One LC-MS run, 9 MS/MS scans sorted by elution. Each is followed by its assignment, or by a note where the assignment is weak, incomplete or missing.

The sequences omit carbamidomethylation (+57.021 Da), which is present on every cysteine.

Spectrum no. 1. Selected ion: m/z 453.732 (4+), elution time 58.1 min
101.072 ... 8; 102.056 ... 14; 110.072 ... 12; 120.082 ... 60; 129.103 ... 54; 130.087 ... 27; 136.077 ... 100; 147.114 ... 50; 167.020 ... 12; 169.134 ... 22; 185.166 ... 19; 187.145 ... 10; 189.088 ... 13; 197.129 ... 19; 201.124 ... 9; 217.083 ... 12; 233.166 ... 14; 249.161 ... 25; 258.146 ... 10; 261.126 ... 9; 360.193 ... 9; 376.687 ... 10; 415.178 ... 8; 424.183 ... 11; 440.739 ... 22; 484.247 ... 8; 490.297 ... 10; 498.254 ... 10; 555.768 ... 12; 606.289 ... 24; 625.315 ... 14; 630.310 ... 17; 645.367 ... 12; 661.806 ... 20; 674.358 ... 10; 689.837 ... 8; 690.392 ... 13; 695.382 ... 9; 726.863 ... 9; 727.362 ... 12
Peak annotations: Imm-Q at 101.07; Imm-E at 102.06; y1-H2O at 129.10; y1-NH3 at 130.09; Imm-Y at 136.08; y1 at 147.11; b2 at 261.13; b3 at 360.19; y6^2 at 440.74; y7^2 at 498.25; y8^2 at 555.77; y9^2 at 606.29; y10-NH3^2 at 661.81; y11^2 at 726.86; y11^2+i at 727.36
Best candidate: YPVIQTDDERERYK
Confidence: 0.99
Backbone bonds with an ion: 7 of 13 | Protein: MARVEL domain-containing protein 2 (MARVELD2, Q8N4S9)

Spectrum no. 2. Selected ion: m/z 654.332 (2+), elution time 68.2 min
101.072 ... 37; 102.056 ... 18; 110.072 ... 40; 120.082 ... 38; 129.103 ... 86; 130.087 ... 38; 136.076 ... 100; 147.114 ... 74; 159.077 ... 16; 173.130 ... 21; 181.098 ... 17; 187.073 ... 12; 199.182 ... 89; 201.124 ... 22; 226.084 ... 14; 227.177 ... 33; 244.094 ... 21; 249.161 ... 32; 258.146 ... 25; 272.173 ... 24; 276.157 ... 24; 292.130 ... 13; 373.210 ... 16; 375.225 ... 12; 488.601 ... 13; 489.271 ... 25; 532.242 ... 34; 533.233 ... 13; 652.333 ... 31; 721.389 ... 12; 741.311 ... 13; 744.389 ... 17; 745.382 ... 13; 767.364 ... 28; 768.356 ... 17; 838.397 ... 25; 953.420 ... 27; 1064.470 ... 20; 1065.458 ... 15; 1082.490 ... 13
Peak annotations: Imm-Q at 101.07; Imm-E at 102.06; y1-H2O at 129.10; y1-NH3 at 130.09; Imm-Y at 136.08; y1 at 147.11; internal DA-CO at 159.08; internal DA at 187.07; a2 at 199.18; b2 at 227.18; internal QD at 244.09; y2-H2O at 258.15; y2 at 276.16; y3 at 375.23; y4 at 489.27; y9-H2O^2 at 532.24; y5 at 652.33; y6 at 767.36; y7 at 838.40; y8 at 953.42; y9-NH3 at 1064.47
Best candidate: LLQDAN[Deamidated]YNVEK
Confidence: 0.99
Backbone bonds with an ion: 9 of 10 | Protein: ATP-dependent clpX-like chaperone, mitochondrial (CLPX, O76031)

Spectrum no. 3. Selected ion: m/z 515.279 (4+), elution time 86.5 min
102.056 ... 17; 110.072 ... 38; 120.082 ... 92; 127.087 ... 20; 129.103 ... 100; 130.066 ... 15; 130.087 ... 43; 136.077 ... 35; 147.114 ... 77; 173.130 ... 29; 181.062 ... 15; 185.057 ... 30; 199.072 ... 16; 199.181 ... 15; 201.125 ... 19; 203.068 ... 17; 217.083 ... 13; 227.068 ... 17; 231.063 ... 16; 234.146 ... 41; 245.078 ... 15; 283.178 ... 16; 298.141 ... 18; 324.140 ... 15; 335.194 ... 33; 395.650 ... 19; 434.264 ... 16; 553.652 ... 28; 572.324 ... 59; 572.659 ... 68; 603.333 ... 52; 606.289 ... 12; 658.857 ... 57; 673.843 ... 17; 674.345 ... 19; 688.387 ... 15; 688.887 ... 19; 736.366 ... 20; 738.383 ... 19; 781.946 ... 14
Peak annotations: a1 at 102.06; Imm-F at 120.08; y1-H2O at 129.10; y1-NH3 at 130.09; y1 at 147.11; internal VT-CO at 173.13; internal VT at 201.13; a2 at 217.08; b2-H2O at 227.07; y2 at 234.15; b2 at 245.08; internal PGK at 283.18; y3 at 335.19; y4 at 434.26; y16^3 at 572.32; y16^3+i at 572.66; y10^2 at 603.33; b13-H2O^2 at 673.84; b13-H2O^2+i at 674.35; y12^2 at 688.39; y12^2+i at 688.89; b8-H2O at 736.37
Best candidate: EDVGPGKAVPREELFVTSK
Confidence: 0.90
Backbone bonds with an ion: 8 of 18 | Protein: Aldo-keto reductase family 1 member A1 (AKR1A1, P14550)

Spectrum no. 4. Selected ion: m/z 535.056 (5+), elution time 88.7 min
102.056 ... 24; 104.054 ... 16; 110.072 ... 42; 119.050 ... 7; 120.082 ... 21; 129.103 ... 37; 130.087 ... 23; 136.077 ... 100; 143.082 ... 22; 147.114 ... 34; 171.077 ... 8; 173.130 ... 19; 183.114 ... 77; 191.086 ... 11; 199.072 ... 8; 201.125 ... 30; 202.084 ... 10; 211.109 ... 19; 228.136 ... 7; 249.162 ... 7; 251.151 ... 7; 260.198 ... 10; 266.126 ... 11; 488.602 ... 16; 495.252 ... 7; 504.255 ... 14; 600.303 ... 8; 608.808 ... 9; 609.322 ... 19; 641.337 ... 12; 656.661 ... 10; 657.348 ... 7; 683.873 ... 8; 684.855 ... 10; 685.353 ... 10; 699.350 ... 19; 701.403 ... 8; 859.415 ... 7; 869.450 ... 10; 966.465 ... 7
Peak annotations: a1 at 102.06; Imm-M at 104.05; Imm-H at 110.07; y1-H2O at 129.10; y1-NH3 at 130.09; Imm-Y at 136.08; y1 at 147.11; a2 at 201.13; b2-H2O at 211.11; internal HL at 251.15; y2 at 260.20; internal GAH at 266.13; y10^2 at 641.34; y16^3 at 656.66; y11^2 at 684.86; y11^2+i at 685.35; y18^3 at 699.35; y14^2 at 859.42
Best candidate: EVESMGAHLN[Deamidated]AYSTREHTAYYIK
Confidence: 0.90
Backbone bonds with an ion: 7 of 22 | Protein: Cytochrome b-c1 complex subunit 1, mitochondrial (UQCRC1, P31930)

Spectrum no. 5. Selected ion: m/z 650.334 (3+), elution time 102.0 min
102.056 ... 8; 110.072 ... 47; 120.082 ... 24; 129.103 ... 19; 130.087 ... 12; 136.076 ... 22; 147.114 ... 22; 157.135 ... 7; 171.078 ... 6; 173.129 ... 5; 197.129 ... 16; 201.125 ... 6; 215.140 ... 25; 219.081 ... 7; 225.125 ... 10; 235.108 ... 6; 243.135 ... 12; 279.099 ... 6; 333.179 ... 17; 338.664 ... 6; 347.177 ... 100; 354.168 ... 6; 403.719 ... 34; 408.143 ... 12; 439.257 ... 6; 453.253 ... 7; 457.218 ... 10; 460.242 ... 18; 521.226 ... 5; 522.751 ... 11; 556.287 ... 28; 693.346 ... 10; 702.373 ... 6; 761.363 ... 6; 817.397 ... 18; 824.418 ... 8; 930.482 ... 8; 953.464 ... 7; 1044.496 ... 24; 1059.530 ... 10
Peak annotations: Imm-E at 102.06; Imm-H at 110.07; Imm-F at 120.08; y1-H2O at 129.10; y1-NH3 at 130.09; y1 at 147.11; internal VP at 197.13; b6-NH3^2 at 338.66; b6^2 at 347.18; b7^2 at 403.72; b8^2 at 453.25; b4 at 457.22; y8^2 at 522.75; b5 at 556.29; b6 at 693.35; y6 at 761.36; y8 at 1044.50
Best candidate: [Carbamyl]-RGAEVHLVPWNHDFTK
Confidence: 0.90
Backbone bonds with an ion: 7 of 15 | Protein: Carbamoyl-phosphate synthase [ammonia], mitochondrial (CPS1, P31327)

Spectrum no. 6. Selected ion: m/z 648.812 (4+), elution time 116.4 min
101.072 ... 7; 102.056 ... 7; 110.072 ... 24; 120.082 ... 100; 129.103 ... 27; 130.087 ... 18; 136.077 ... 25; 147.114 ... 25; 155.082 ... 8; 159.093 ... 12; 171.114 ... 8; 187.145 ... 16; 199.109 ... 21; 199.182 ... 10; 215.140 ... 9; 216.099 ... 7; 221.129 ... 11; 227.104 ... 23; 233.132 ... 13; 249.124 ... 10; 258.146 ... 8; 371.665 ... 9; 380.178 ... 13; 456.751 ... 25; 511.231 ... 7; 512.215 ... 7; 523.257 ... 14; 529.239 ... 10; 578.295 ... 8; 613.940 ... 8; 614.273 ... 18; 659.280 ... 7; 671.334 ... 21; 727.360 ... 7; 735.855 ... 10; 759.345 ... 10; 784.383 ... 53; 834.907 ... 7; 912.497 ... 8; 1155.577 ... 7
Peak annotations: a1 at 101.07; Imm-E at 102.06; Imm-H at 110.07; Imm-F at 120.08; y1-H2O at 129.10; y1-NH3 at 130.09; y1 at 147.11; Imm-W at 159.09; internal TP-CO at 171.11; internal TP at 199.11; internal SQ at 216.10; internal FT-CO at 221.13; internal PE at 227.10; internal FT at 249.12; y2-H2O at 258.15; y7^2 at 456.75; b5-H2O at 511.23; b5-NH3 at 512.22; y13^3 at 523.26; b5 at 529.24; y10^2 at 578.30; b6-NH3 at 659.28; y11^2 at 671.33; y12^2 at 735.86; b7-H2O at 759.35; y13^2 at 784.38; y14^2 at 834.91; y7 at 912.50; y10 at 1155.58
Best candidate: QASQNFTFTPEWGADLRTEHEK
Confidence: 0.90
Backbone bonds with an ion: 8 of 21 | Protein: Asparaginyl-tRNA synthetase (NARS2, Q96I59)

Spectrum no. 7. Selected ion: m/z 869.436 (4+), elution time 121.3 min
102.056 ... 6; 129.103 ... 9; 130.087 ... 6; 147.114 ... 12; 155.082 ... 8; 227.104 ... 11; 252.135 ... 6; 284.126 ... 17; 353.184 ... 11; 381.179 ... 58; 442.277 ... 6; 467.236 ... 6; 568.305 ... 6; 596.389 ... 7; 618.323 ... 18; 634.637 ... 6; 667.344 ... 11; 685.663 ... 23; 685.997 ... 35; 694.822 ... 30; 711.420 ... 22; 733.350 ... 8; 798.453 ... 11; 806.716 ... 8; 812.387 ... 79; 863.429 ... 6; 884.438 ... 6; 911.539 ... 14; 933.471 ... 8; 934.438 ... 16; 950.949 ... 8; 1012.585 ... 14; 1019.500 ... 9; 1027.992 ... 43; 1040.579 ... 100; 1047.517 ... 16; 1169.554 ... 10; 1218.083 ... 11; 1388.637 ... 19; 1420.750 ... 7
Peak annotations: Imm-E at 102.06; y1-H2O at 129.10; y1-NH3 at 130.09; y1 at 147.11; internal PG at 155.08; internal EP at 227.10; internal PPG at 252.14; internal PGE at 284.13; internal EPPG at 381.18; y8^2 at 467.24; b5 at 596.39; y5 at 618.32; y19^3 at 685.66; y19^3+i at 686.00; y12^2 at 694.82; b6 at 711.42; y6 at 733.35; b7 at 798.45; y23^3 at 812.39; b8 at 911.54; y8 at 933.47; y17^2 at 950.95; a9 at 1012.59; y19^2 at 1027.99; b9 at 1040.58; y22^2 at 1169.55; y23^2 at 1218.08; y12 at 1388.64; b13 at 1420.75
Best candidate: VNRLLDSLEPPGEPGPSTNIPENDTVDGREEK
Confidence: 0.90
Backbone bonds with an ion: 13 of 31 | Protein: Protein TFG (TFG, Q92734)

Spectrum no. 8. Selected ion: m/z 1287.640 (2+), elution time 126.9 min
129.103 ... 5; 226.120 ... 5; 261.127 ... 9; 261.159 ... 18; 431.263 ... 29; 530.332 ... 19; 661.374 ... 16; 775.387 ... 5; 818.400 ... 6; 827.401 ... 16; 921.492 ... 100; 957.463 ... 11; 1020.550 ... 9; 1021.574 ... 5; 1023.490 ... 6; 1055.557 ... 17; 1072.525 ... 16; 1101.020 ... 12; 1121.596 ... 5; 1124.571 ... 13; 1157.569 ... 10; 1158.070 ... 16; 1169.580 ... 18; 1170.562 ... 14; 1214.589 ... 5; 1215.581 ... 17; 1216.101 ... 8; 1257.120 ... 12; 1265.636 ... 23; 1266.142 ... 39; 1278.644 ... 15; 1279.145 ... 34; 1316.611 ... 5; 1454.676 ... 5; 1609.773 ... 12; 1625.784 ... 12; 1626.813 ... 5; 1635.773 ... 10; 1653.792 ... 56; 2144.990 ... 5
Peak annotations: y1-H2O at 129.10; y2 at 261.16; y4 at 431.26; y5 at 530.33; y6 at 661.37; b14-H2O^2 at 818.40; b14^2 at 827.40; y8 at 921.49; b16^2 at 957.46; y9 at 1020.55; b18^2 at 1072.53; b19^2 at 1101.02; y10 at 1121.60; b20^2 at 1157.57; b20^2+i at 1158.07; b21^2 at 1214.59; precursor-H2O^2 at 1278.64; precursor-H2O^2+i at 1279.15; b11 at 1316.61; b14-H2O at 1635.77; b14 at 1653.79
Best candidate: TPEELQAERN[Deamidated]FHTVPYMVGINK
Confidence: 0.60
Runners-up: TPEELQ[Deamidated]AERNFHTVPYMVGINK 0.30
Protein: Liver carboxylesterase 1 (CES1, P23141)

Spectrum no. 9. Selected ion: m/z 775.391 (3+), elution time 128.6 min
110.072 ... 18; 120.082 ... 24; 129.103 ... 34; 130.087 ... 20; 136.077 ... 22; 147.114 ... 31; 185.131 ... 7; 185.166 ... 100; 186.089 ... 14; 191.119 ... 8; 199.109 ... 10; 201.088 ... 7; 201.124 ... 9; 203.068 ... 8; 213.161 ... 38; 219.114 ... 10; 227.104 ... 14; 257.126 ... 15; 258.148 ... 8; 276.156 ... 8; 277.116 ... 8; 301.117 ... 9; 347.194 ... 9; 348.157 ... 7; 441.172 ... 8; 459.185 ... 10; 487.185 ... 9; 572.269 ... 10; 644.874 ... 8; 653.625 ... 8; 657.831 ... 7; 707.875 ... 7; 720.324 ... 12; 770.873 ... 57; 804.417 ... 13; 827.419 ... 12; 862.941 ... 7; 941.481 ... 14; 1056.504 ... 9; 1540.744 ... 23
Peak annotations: Imm-H at 110.07; y1-H2O at 129.10; y1-NH3 at 130.09; y1 at 147.11; internal AL at 185.13; a2 at 185.17; internal GQ at 186.09; internal PE-CO at 199.11; internal AE at 201.09; internal SD at 203.07; b2 at 213.16; internal PE at 227.10; internal GQA at 257.13; y2-H2O at 258.15; y2 at 276.16; internal DGQ at 301.12; y3 at 347.19; internal PEME at 487.19; y11^2 at 657.83; y13^2 at 770.87; y7 at 804.42; y14^2 at 827.42; y15^2 at 862.94; y8 at 941.48; y19^2 at 1056.50; y13 at 1540.74
Best candidate: LVSDGQALPEMEIHLQTN[Deamidated]AEK
Confidence: 0.70
Runners-up: LVSDGQALPEMEIHLQ[Deamidated]TNAEK 0.25
Protein: Heat shock protein 75 kDa, mitochondrial (TRAP1, Q12931)

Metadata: Sample organism: Homo sapiens. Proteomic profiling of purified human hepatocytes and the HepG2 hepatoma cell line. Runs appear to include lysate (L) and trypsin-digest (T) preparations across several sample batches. Sample conditions: method: Q Exactive, LC-MS/MS. The proteins underwent trypsin digestion. The data were collected using HCD fragmentation.